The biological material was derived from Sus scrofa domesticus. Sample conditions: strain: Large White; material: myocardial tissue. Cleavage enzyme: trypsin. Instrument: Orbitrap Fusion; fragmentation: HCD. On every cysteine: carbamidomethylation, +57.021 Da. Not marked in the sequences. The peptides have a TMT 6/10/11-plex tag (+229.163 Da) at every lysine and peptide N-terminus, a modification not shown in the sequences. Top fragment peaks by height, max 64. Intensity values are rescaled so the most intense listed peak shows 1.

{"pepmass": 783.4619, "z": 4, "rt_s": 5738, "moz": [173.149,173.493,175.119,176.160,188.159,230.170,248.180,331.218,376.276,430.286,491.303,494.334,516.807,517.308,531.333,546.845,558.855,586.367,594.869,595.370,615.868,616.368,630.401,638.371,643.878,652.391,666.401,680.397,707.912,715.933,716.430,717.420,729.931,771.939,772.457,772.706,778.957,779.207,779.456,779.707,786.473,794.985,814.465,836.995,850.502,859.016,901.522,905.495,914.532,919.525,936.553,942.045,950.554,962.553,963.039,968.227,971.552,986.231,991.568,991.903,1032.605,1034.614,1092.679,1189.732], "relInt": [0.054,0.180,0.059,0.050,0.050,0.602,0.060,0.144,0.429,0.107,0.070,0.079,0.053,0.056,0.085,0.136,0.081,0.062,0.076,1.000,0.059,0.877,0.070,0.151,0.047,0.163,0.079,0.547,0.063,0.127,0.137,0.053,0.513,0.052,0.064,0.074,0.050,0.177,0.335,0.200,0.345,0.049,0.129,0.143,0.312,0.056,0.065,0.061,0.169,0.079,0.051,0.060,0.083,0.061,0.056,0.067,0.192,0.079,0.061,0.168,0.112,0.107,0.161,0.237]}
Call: TVTVKEDQVLQQNPPKFDK
Estimated probability: 0.99
PTMs: only the fixed ones
Formula: C130[13C]16H240N30[15N]4O40
Precursor error: -0.8 ppm
Bonds covered: 17 of 18
Precursor neutral mass: 3129.818 Da
Residues whose order the peaks leave open: P15-K16
Interpreted peaks:
376.28: y(1)
491.30: y(2)
638.37: y(3)
1092.68: y(5)
546.85: y(5)++
1189.73: y(6)
595.37: y(6)++
652.39: y(7)++
837.00: y(10)++
950.55: y(12)++
331.22: b(1)
430.29: b(2)
531.33: b(3)
630.40: b(4)
494.33: b(5)++
558.86: b(6)++
616.37: b(7)++
680.40: b(8)++
729.93: b(9)++
786.47: b(10)++
850.50: b(11)++
914.53: b(12)++
971.55: b(13)++
586.37: y(6)-H2O++
643.88: y(7)-NH3++
707.91: y(8)-NH3++
771.94: y(9)-NH3++
942.05: y(12)-NH3++
962.55: b(13)-H2O++
963.04: b(13)-NH3++
778.96: precursor-H2O++++
779.21: precursor-NH3++++
814.47: int(PPKFD)
230.17: tag ion
779.46: precursor-NH3++++ isotope
779.71: precursor-NH3++++ 2nd isotope